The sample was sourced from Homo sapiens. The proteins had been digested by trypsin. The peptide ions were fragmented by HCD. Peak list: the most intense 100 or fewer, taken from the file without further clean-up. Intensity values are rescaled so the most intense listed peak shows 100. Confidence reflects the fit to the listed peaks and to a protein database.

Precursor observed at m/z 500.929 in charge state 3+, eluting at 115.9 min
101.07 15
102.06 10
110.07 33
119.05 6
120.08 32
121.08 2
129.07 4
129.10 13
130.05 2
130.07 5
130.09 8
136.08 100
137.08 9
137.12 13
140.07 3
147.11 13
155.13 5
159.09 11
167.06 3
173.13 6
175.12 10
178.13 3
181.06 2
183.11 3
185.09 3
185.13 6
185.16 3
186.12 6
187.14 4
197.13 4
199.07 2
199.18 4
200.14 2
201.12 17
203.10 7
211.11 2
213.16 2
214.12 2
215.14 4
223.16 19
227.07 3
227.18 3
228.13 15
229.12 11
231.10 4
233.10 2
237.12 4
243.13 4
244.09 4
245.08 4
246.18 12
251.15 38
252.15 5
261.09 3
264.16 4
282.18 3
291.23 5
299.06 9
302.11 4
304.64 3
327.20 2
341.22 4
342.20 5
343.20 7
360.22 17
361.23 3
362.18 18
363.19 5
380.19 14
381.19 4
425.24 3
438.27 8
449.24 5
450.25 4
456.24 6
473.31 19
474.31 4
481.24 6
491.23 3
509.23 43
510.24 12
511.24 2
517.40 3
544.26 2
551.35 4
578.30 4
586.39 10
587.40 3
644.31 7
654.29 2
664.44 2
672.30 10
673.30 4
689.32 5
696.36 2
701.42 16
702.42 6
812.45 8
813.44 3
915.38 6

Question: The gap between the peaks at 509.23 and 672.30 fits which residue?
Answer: Observed difference: 163.07. Matching residue: tyrosine (Y). Residue mass: 163.06.

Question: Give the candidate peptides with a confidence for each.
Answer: HLQ[Deamidated]EYQDLLNVK (99%)

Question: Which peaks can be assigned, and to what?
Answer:
imm. Q 101.07
imm. E 102.06
imm. H 110.07
y1-H2O 129.10
y1-NH3 130.09
imm. Y 136.08
imm. Y 13C 137.08
y1 147.11
internal NV-CO 186.12
internal LL-CO 199.18
internal LN-CO 200.14
internal DL-CO 201.12
internal NV 214.12
internal LQ[Deamidated]-CO 215.14
a2 223.16
internal LL 227.18
internal LN 228.13
internal DL 229.12
internal LQ[Deamidated] 243.13
internal QD 244.09
y2 246.18
b2 251.15
b2 13C 252.15
internal LNV 327.20
internal LLN 341.22
internal DLL 342.20
y3-NH3 343.20
y3 360.22
y3 13C 361.23
b3-H2O 362.18
b3-H2O 13C 363.19
b3 380.19
b3 13C 381.19
internal DLLN 456.24
y4 473.31
y4 13C 474.31
a4 481.24
b4-H2O 491.23
b4 509.23
b4 13C 510.24
b4 13C2 511.24
y5 586.39
a5 644.31
b5-H2O 654.29
b5 672.30
b5 13C 673.30
y6 701.42
y6 13C 702.42
y7-NH3 812.45
b7 915.38

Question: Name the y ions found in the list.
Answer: y1, y2, y3, y4, y5 and y6.

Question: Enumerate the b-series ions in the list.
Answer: b2, b3, b4, b5 and b7.

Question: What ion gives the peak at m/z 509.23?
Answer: It is b4 at m/z 509.23: the first 4 residues (HLQE), charge 1+.